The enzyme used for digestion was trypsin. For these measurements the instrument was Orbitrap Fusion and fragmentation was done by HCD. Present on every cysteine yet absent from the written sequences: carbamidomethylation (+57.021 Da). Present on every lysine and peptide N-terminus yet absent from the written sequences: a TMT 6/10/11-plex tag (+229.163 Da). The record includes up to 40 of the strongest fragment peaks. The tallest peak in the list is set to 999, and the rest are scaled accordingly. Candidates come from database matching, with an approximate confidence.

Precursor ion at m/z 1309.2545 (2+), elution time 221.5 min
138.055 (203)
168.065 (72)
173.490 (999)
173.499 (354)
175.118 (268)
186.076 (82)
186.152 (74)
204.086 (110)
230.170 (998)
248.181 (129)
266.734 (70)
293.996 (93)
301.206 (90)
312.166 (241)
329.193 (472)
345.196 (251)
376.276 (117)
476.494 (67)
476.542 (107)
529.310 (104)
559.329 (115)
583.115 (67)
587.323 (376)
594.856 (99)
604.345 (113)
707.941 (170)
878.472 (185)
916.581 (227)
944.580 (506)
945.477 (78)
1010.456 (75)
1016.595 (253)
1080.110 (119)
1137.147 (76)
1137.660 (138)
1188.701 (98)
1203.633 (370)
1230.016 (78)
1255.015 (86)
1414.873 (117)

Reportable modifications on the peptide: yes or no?
No, none to report.

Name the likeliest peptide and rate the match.
* DLEKPFLLPVESVYSIPGR: 99%

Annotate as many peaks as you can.
y1	175.12
tag ion	230.17
y3-NH3	312.17
y3	329.19
b1	345.20
y5	529.31
a3	559.33
b3	587.32
y8	878.47
a4	916.58
b4	944.58
b15-NH3++	1080.11
y18++	1137.15
b6	1188.70
y11	1203.63
b8	1414.87

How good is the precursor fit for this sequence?
The deviation from the calculated m/z of 1309.2539 is +0.4 ppm.

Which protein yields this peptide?
Elongation factor Tu (A0A4X1UAP2), residues 376 to 394; it is shared, with other genes numbering 2.

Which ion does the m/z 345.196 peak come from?
That's b1 at m/z 345.196, in other words the first residue (D), charge 1+.